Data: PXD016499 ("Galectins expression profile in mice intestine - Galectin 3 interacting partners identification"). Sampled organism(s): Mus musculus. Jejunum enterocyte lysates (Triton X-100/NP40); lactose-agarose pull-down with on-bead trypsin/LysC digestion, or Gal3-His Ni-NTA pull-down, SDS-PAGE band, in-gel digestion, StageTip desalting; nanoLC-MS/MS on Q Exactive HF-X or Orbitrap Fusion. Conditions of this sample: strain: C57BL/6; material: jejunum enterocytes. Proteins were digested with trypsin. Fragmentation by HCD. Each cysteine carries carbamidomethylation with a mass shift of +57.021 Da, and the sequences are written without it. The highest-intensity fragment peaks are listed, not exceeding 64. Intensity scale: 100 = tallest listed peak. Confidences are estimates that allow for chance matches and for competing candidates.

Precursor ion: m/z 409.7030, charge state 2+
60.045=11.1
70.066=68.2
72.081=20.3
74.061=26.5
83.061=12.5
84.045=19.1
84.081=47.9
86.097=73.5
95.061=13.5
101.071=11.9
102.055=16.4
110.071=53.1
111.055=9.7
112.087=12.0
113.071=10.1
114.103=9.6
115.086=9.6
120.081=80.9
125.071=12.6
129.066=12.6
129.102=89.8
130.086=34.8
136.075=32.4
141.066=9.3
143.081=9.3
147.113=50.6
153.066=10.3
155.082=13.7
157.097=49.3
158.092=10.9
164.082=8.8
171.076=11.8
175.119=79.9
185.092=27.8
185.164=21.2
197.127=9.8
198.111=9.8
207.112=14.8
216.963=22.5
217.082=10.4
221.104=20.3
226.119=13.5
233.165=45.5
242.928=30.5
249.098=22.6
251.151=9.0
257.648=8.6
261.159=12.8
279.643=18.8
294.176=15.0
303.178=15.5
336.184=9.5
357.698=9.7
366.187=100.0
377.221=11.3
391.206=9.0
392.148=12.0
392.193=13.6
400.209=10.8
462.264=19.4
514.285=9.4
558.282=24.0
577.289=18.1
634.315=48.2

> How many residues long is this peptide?
A total of 8 residues.

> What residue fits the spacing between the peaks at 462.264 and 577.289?
Spacing 115.025 -> aspartate (D), residue mass 115.027.

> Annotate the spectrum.
175.119 → y1 +R
462.264 → y4 +SVT
577.289 → y5 +D
634.315 → y6 +G
366.187 → y7 2+ +P
185.092 → b2 +SP
158.092 → y1-NH3
60.045 → a1
157.097 → a2
70.066 → immonium P
72.081 → immonium V
74.061 → immonium T
112.087 → immonium R-NH3

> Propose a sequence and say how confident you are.
SPGDSVTR, 99%

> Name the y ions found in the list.
y1, y4, y5, y6 and y7.

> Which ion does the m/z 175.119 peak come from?
The ion observed at m/z 175.119 is y1. It represents the last residue (R), charge 1+.